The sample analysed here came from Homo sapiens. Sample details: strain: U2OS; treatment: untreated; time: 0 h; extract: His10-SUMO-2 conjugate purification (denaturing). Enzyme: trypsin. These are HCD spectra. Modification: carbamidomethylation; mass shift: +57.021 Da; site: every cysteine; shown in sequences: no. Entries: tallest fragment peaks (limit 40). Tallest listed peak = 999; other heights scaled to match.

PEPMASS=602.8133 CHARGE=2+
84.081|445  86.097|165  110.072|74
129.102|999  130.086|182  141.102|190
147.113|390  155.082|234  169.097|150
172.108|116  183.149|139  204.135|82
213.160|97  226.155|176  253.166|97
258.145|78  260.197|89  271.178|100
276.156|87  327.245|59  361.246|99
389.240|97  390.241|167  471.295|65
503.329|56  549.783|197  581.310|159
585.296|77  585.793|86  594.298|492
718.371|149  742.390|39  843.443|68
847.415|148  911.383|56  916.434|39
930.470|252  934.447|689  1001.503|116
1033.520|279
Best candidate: [Carbamyl]-KVSENNETIK - 99%
Mods: carbamylation on the N-terminus
Monoisotopic mass: 1203.6095 Da
Explained intensity: 62%
Bond coverage: 7 of 9
Protein: NK-tumor recognition protein (NKTR, P30414)
Position in protein: 1043-1052
Observed mass: 1203.612 Da
Order not shown by the fragments: N5-E7
Peak assignments: {"147.113": "y1", "260.197": "y2", "361.246": "y3", "718.371": "y6", "847.415": "y7", "934.447": "y8", "1033.520": "y9", "172.108": "b1", "271.178": "b2", "129.102": "y1-H2O", "130.086": "y1-NH3", "916.434": "y8-H2O", "253.166": "b2-H2O", "594.298": "parent-NH3^2", "84.081": "immonium K-NH3", "86.097": "immonium L/I"}